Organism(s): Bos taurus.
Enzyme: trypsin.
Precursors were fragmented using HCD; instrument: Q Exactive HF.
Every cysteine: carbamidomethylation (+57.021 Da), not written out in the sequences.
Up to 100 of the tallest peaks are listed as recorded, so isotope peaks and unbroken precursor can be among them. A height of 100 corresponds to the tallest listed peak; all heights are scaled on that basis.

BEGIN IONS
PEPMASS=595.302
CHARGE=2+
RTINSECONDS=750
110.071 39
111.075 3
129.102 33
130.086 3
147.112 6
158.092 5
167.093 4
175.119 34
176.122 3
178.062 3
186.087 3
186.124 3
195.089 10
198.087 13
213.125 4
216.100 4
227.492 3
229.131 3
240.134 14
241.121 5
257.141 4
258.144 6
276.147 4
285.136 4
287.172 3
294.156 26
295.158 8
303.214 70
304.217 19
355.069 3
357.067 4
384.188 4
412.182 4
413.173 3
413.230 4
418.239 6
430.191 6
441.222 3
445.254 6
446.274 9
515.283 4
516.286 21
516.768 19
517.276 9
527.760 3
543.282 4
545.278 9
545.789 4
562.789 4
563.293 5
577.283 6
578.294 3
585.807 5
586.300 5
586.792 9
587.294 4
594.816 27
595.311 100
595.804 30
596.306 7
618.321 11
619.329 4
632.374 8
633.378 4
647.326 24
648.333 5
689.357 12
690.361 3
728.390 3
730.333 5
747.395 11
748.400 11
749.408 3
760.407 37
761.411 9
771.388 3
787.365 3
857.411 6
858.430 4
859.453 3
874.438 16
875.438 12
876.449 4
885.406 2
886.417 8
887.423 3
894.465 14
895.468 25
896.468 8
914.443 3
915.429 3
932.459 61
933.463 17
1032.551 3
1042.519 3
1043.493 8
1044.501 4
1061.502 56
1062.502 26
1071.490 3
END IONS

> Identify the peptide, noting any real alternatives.
KEGDLMAAQAR (secure)

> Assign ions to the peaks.
158.09 y1-NH3, 175.12 y1, 176.12 y1 13C, 229.13 y2-NH3, 240.13 b2-H2O, 241.12 b2-NH3, 258.14 b2, 287.17 a3, 412.18 b4-H2O, 413.17 b4-NH3, 430.19 b4, 445.25 y4, 515.28 a5, 516.29 y5, 543.28 b5, 586.30 p-H2O^2, 586.79 p-NH3^2, 587.29 p-NH3^2 13C, 647.33 y6, 648.33 y6 13C, 760.41 y7, 761.41 y7 13C, 914.44 y9-H2O, 915.43 y9-NH3, 932.46 y9, 933.46 y9 13C, 1043.49 y10-H2O, 1044.50 y10-H2O 13C, 1061.50 y10, 1062.50 y10 13C